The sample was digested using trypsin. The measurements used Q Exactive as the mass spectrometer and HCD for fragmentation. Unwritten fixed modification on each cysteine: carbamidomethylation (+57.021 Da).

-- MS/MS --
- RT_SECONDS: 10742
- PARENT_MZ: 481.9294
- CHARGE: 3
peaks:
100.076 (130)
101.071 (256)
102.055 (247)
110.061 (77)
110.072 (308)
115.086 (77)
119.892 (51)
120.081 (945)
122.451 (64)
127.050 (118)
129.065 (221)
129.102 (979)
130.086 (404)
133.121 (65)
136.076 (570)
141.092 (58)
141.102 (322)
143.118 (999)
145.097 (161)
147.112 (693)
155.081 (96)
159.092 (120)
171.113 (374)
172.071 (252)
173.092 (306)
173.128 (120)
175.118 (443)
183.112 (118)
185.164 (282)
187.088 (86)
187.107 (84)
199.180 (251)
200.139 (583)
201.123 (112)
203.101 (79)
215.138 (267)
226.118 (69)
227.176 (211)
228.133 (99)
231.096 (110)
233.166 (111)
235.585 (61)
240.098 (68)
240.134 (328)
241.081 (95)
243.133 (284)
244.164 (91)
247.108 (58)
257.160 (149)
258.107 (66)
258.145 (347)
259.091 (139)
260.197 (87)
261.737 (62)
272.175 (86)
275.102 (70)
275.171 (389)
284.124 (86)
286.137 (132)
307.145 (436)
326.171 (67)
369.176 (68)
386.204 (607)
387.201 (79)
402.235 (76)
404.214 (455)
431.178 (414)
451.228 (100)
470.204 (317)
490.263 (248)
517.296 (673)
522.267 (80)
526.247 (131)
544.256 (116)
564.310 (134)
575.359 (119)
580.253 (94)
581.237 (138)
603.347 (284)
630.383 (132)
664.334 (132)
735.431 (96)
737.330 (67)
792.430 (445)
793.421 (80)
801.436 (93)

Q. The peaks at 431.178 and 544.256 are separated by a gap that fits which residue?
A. Gap: 113.078 | Match: leucine or isoleucine (L/I) | Residue mass: 113.084

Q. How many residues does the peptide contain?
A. It has 13 residues.

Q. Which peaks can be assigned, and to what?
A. 101.071 -> Imm-Q | 102.055 -> Imm-E | 129.102 -> y1-H2O+ | 130.086 -> y1-NH3+ | 145.097 -> a2+ | 147.112 -> y1+ | 155.081 -> b2-H2O+ | 173.092 -> b2+ | 257.160 -> y2-H2O+ | 258.145 -> y2-NH3+ | 275.171 -> y2+ | 284.124 -> b3-H2O+ | 386.204 -> y3-H2O+ | 404.214 -> y3+ | 431.178 -> b4+ | 517.296 -> y4+ | 526.247 -> b5-H2O+ | 544.256 -> b5+ | 630.383 -> y5+ | 801.436 -> y7+

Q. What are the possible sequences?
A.
1. ATEEIVGNIIEQK (prob. 0.99)

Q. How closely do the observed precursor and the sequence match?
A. The theoretical value, m/z 481.9278, yields a relative error of +3.2 ppm.

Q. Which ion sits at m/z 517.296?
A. m/z 517.296 is labelled y4+, which refers to the last 4 residues (IEQK), charge 1+.

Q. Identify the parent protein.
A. Alanine--tRNA ligase (TRIADDRAFT_23916, B3RVT0, Trichoplax adhaerens), residues 648 to 660.

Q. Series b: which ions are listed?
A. b2, b4 and b5.